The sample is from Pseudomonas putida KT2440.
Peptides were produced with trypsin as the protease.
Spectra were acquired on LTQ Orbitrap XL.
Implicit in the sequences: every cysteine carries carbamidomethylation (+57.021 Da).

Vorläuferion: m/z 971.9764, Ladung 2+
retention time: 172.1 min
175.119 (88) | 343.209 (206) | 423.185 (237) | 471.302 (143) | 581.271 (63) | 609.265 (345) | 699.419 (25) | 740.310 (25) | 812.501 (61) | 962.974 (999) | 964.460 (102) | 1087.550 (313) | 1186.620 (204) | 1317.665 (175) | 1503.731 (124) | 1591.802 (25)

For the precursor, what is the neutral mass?
1941.938 Da = 2 × (m/z − 1.00728).

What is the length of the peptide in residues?
Peptide length = 16 residues.

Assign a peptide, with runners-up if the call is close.
QPVDWMVCDIVEKPAR
ID confidence: 0.99

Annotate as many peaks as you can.
175.12 y1, 343.21 y3, 423.19 b4-NH3, 471.30 y4, 609.27 b5-NH3, 699.42 y6, 740.31 b6-NH3, 812.50 y7, 962.97 precursor-H2O++, 1087.55 y9, 1186.62 y10, 1317.67 y11, 1503.73 y12

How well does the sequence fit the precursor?
The calculated m/z is 971.9793, so the error is -3.0 ppm.

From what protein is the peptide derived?
Ribosomal RNA large subunit methyltransferase M (rlmM, Q88L23), residues 263 to 278.

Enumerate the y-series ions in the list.
y1, y3, y4, y6, y7, y9, y10, y11 and y12.

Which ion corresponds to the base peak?
The signal at m/z 962.974 corresponds to precursor-H2O++, namely the whole peptide after loss of water.